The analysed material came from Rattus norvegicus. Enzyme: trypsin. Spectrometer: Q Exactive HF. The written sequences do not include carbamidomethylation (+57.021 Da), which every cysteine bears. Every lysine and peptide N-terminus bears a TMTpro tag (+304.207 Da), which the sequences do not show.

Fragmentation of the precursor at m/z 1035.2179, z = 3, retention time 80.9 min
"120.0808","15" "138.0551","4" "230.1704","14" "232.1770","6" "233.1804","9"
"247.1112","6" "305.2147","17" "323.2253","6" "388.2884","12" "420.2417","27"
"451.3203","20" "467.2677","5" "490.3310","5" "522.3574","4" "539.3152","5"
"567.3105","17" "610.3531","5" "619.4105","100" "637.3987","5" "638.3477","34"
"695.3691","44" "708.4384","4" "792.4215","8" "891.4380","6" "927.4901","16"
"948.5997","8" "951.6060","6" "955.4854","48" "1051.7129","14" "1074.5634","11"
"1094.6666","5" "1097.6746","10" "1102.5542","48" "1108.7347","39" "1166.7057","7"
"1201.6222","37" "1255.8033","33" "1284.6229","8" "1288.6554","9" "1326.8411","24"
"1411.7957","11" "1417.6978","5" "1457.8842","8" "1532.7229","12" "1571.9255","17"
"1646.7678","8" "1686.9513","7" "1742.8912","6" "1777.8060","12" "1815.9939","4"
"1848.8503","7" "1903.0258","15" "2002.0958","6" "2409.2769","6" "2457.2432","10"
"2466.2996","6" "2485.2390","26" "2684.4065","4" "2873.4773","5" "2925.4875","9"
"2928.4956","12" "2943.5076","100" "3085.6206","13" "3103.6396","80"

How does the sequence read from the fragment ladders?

Precursor at m/z 1035.2179 and 3+, hence neutral mass 3102.632 Da.

y series read C-terminus first; origin at water plus a proton (19.018):
y1 451.3203: +432.3025 = K(+304.21)
y2 522.3574: +71.0371 = A
y3 619.4105: +97.0531 = P
y4 1051.7129: +432.3024 = K(+304.21)
y5 1108.7347: +57.0218 = G
y6 1255.8033: +147.0686 = F
y7 1326.8411: +71.0378 = A
y8 1457.8842: +131.0431 = M
y9 1571.9255: +114.0413 = N
y10 1686.9513: +115.0258 = D
y11 1815.9939: +129.0426 = E
y12 1903.0258: +87.0319 = S
y13 2002.0958: +99.0700 = V
y(n) 2409.2769: +407.1811 = unidentified residues
y(n) 2466.2996: +57.0227 = G
y(n) 2684.4065: +218.1069 = a mass that would fit A + F
MH+ exceeds the last y ion by 419.23, corresponding to D with the terminal +304.21

Beginning at a proton (1.007), read the b ions from the N-terminus:
b1 420.2417: +419.2344 = D with the terminal +304.21
b2 567.3105: +147.0688 = F
b3 638.3477: +71.0372 = A
b4 695.3691: +57.0214 = G
b5 792.4215: +97.0524 = P
b6 955.4854: +163.0639 = Y
b7 1102.5542: +147.0688 = F
b8 1201.6222: +99.0680 = V
b9 1288.6554: +87.0332 = S
b10 1417.6978: +129.0424 = E
b11 1532.7229: +115.0251 = D
b12 1646.7678: +114.0449 = N
b13 1777.8060: +131.0382 = M
b14 1848.8503: +71.0443 = A
b(n) 2485.2390: +636.3887 = unidentified residues
Taking water and the last b ion from MH+ leaves 600.39 = unidentified residues

Matched to DFAGPYFVSEDNMAFGKPAK, 3102.631 Da calc.

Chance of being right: 99%
Matched peaks: immonium F = 120.0808; tag ion = 305.2147; b1 = 420.2417; y1 = 451.3203; int. GK = 490.3310; y2 = 522.3574; a2 = 539.3152; b2 = 567.3105; a3 = 610.3531; y3 = 619.4105; int. FGK = 637.3987; b3 = 638.3477; b4 = 695.3691; int. AFGK = 708.4384; b5 = 792.4215; a6 = 927.4901; b6 = 955.4854; y4 = 1051.7129; a7 = 1074.5634; b7 = 1102.5542; y5 = 1108.7347; b8 = 1201.6222; y6 = 1255.8033; b9 = 1288.6554; y7 = 1326.8411; b10 = 1417.6978; y8 = 1457.8842; b11 = 1532.7229; y9 = 1571.9255; b12 = 1646.7678; y10 = 1686.9513; b13 = 1777.8060; y11 = 1815.9939; b14 = 1848.8503; y12 = 1903.0258; y13 = 2002.0958; y16 = 2409.2769; a17 = 2457.2432; y17 = 2466.2996; b17 = 2485.2390; y19 = 2684.4065; parent = 3103.6396